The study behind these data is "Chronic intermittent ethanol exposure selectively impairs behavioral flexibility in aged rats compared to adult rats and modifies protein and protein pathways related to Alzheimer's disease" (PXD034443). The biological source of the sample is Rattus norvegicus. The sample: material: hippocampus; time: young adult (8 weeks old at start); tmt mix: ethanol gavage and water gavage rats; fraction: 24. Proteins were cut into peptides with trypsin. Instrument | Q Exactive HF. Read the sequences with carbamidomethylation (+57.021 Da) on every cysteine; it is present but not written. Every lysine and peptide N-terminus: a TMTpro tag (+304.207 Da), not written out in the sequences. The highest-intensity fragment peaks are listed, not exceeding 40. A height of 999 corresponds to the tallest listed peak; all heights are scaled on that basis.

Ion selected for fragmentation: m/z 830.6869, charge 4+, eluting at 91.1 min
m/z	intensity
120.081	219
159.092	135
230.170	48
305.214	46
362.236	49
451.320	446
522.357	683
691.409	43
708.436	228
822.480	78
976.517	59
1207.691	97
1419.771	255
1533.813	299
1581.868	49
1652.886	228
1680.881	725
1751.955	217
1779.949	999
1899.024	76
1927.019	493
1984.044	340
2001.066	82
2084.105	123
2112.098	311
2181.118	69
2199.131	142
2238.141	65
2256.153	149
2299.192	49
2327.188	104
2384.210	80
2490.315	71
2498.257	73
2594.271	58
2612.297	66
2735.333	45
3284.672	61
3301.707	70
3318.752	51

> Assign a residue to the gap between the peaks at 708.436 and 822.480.
The residue mass of asparagine (N) is 114.043, which matches the gap of 114.044.

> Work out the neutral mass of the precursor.
3318.718 Da, from (m/z − 1.00728) × 4.

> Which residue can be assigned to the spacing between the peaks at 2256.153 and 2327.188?
The spacing comes out at 71.035. That corresponds to alanine (A), residue mass 71.037.

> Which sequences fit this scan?
GPFGQIFRPDNFVFGQSGAGNNWAK
Probability correct: 0.99

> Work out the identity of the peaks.
120.081,Imm-F
159.092,Imm-W
305.214,cleaved tag
362.236,b1
451.320,y1
522.357,y2
691.409,y3-NH3
708.436,y3
822.480,y4
976.517,y6-NH3
1207.691,b8
1419.771,b10
1533.813,b11
1652.886,a12
1680.881,b12
1751.955,a13
1779.949,b13
1899.024,a14
1927.019,b14
1984.044,b15
2084.105,a16
2112.098,b16
2181.118,b17-H2O
2199.131,b17
2238.141,b18-H2O
2256.153,b18
2299.192,a19
2327.188,b19
2384.210,b20
2498.257,b21
2594.271,b22-H2O
2612.297,b22